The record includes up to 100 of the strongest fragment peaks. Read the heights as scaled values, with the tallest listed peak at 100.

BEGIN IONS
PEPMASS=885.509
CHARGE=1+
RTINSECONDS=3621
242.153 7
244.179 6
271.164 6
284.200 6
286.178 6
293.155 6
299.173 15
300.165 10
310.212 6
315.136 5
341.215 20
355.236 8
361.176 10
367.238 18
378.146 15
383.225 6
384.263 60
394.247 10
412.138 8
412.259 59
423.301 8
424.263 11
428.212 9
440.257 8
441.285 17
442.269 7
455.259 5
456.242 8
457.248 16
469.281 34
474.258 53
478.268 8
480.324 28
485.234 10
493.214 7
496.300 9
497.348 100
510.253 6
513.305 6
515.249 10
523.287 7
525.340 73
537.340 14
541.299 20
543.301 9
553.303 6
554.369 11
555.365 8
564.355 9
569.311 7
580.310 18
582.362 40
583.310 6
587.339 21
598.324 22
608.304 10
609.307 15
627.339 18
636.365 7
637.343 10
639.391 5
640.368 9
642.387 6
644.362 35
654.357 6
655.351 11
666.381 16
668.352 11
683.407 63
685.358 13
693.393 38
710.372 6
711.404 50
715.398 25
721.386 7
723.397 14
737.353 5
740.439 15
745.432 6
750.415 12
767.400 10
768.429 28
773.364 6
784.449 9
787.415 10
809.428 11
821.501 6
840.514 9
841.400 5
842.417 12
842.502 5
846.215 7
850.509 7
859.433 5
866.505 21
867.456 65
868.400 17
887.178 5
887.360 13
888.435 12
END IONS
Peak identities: 361.176 y4 | 474.258 y5 +L | 587.339 y6 +L | 644.362 y7 +G | 715.398 y8 +A | 242.153 b3 +GLA | 299.173 b4 +G | 412.259 b5 +L | 525.340 b6 +L | 582.362 b7 +G | 711.404 b8 +E | 768.429 b9 +G | 456.242 y5-H2O | 394.247 b5-H2O | 564.355 b7-H2O | 693.393 b8-H2O | 750.415 b9-H2O | 384.263 a5 | 497.348 a6 | 554.369 a7 | 683.407 a8 | 740.439 a9 | 284.200 internal-GLL | 341.215 internal-GLLG | 355.236 internal-LAGL | 555.365 a7+i
Hits:
1) GLAGLLGEGV: very strong
Modifications: none
Monoisotopic mass: 884.4967 Da
Bond coverage: 8 of 9
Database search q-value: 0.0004
Protein match: 26S proteasome non-ATPase regulatory subunit 13 (PSMD13, Q9UNM6)
Location: 201-210
Organism: Homo sapiens
Residues the ladder does not order: G1-L2

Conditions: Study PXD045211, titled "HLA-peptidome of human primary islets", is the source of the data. Sample origin: Homo sapiens. Recorded for this sample: material: pancreatic islets; clinical group: non-diabetic donor; treatment: none (untreated); extract: HLA class I-bound peptides (W6/32 immunoprecipitation). The peptides went into the measurement without being digested by a protease. Measurements were performed with timsTOF SCP as the instrument.